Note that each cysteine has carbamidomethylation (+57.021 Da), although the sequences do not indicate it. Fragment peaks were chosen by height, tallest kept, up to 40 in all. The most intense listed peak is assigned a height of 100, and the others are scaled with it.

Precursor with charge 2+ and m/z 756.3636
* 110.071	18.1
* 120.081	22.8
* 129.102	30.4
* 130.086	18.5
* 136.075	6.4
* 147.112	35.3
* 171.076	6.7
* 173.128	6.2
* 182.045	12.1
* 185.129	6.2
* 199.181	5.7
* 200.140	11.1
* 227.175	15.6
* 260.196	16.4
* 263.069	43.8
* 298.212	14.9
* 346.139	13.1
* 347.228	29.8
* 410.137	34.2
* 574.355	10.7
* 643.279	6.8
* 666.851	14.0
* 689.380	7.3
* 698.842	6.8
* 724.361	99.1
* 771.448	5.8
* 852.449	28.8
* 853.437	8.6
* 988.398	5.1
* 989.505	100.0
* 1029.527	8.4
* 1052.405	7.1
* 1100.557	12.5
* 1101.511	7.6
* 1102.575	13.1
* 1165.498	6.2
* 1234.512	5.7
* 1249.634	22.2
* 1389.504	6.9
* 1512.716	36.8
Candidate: DM[+15.9949]FLHYDNISLK, 0.99
Mods: oxidation on M2
Molecular formula: C68H102N16O21S
Calculated mass: 1510.7126 Da
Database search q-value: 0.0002
Fragment ions: 147.11 is y1, 260.20 is y2, 347.23 is y3, 574.36 is y5, 689.38 is y6, 852.45 is y7, 989.51 is y8, 1102.58 is y9, 698.84 is y11^2, 263.07 is b2, 410.14 is b3, 1052.41 is b8, 1165.50 is b9, 129.10 is y1-H2O, 130.09 is y1-NH3, 666.85 is y11-CH4SO^2, 346.14 is b3-CH4SO, 1234.51 is b10-H2O, 724.36 is prec-CH4SO^2, 110.07 is Imm-H, 120.08 is Imm-F, 136.08 is Imm-Y

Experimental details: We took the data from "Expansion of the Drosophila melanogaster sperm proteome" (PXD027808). This sample is of Drosophila melanogaster origin. Conditions of this sample: strain: w1118; material: sperm from seminal vesicles; time: 7 days old; medium: cornmeal medium. Digest: trypsin. Source instrument: Q Exactive.